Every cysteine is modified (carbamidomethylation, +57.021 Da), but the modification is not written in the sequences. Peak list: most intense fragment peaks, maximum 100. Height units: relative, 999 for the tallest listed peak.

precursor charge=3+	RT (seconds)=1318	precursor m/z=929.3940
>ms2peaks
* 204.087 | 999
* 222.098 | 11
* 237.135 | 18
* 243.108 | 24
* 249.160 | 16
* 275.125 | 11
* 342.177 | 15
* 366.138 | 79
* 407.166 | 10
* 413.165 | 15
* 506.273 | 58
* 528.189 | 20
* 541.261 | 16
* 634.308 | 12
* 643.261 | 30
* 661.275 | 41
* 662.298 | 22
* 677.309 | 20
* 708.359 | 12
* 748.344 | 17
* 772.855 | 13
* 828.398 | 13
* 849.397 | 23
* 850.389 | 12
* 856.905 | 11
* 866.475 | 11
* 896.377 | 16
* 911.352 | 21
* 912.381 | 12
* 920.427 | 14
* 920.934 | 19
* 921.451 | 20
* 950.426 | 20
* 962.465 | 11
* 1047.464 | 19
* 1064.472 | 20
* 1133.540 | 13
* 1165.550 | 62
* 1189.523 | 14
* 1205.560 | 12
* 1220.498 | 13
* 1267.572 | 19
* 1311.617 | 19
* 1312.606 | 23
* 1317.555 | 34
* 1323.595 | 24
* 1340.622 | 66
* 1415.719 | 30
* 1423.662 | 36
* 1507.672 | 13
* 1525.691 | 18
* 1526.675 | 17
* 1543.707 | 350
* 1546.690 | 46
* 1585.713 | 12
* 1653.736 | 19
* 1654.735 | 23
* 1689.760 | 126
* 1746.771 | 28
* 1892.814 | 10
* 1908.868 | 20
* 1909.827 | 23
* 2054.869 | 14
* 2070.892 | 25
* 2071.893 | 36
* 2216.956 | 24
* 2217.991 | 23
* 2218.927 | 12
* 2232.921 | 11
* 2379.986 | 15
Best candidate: no peptide assigned
Precursor neutral mass: 2785.160 Da

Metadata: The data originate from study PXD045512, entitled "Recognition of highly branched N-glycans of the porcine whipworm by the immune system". organism=Trichuris suis. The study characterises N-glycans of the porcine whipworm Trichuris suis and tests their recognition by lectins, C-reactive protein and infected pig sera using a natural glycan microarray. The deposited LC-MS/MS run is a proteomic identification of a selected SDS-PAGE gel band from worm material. SDS-PAGE band excised, reduced, alkylated, in-gel trypsin digestion; nano-LC on Acclaim PepMap C18 (25 cm) with acetonitrile/formic acid gradient; Q Exactive HF Orbitrap, positive mode, top-10 HCD data-dependent acquisition. The proteins had been digested by trypsin.